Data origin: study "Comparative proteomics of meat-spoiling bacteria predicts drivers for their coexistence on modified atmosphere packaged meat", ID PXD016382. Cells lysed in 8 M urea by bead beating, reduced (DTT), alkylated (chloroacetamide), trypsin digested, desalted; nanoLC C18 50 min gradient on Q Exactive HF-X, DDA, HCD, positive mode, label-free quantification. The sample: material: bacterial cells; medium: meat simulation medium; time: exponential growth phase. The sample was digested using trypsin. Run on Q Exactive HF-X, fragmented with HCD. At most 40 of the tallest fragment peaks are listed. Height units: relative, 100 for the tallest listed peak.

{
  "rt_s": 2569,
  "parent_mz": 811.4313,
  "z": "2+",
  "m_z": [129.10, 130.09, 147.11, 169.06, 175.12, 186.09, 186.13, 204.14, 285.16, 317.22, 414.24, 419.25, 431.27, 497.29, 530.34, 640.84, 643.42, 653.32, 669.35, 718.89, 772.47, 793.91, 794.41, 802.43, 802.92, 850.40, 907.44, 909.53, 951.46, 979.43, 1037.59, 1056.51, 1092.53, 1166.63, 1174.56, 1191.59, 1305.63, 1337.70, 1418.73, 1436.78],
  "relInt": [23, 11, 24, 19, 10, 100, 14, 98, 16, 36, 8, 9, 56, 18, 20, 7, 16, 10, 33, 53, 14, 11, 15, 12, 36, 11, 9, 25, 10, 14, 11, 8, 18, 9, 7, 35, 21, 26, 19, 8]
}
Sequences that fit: {"GQVGNEQHELVNIGK": "99%"}
PTMs: none
Calculated monoisotopic mass: 1620.8220 Da
Mass error: +16.1 ppm
Matched intensity: 90%
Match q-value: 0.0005
Protein: Large ribosomal subunit protein uL2 (rplB, A0A1D2JV97)
Residues: 194-208
Species: Brochothrix thermosphacta
Specificity: one end was not made by the enzyme
Residues the ladder does not order: G1-Q2
Peak identities:
- b2, 186.09
- y2, 204.14
- y4, 431.27
- y13++, 718.89
- y3, 317.22
- precursor-NH3++, 802.92
- b11, 1191.59
- y12++, 669.35
- y12, 1337.70
- y8, 909.53
- y1, 147.11
- y1-H2O, 129.10
- b12, 1305.63
- y5, 530.34
- b2-NH3, 169.06
- b13, 1418.73
- b10, 1092.53
- b3, 285.16
- y6, 643.42
- y2-H2O, 186.13
- y7, 772.47
- b9, 979.43
- precursor-H2O++, 802.43
- b8, 850.40
- y9, 1037.59
- y1-NH3, 130.09
- b12++, 653.32
- y10, 1166.63
- y13, 1436.78
- y4-NH3, 414.24
- b11-NH3, 1174.56
- y11++, 640.84